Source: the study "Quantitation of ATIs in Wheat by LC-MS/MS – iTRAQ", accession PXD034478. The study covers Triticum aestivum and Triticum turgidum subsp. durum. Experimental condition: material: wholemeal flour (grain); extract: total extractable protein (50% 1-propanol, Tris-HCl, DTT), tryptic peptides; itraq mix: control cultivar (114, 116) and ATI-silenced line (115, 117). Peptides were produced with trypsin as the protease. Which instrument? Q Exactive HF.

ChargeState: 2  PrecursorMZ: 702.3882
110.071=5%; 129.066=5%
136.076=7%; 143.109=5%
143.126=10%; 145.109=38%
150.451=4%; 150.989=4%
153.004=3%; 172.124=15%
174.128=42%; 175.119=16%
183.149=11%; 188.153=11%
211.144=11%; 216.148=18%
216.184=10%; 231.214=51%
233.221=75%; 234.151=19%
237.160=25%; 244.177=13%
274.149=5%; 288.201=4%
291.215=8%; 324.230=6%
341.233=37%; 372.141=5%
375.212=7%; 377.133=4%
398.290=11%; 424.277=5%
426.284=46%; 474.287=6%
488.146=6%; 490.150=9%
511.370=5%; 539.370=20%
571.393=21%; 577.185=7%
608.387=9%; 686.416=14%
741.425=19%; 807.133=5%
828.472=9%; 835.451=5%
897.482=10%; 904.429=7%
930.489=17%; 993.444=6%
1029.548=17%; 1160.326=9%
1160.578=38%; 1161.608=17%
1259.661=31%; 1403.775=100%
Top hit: [iTRAQ4plex]-VMVEDDALVIR
Match probability: 99%
Modified residues: an iTRAQ 4-plex tag on the N-terminus; Formula: C58[13C]3H106N15[15N]O19S; Share of listed intensity explained: 23%; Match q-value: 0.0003; Observed mass: 1402.762 Da
Assigned peaks:
y1 +R 175.119
y2 +I 288.201
y5 +ALV 571.393
y6 +D 686.416
y8 +ED 930.489
y9 +V 1029.548
y10 +M 1160.578
b1 +[iTRAQ4plex]-V 244.177
b2 +M 375.212
b3 +V 474.287
b7 904.429
a1 216.184
intact tag 145.109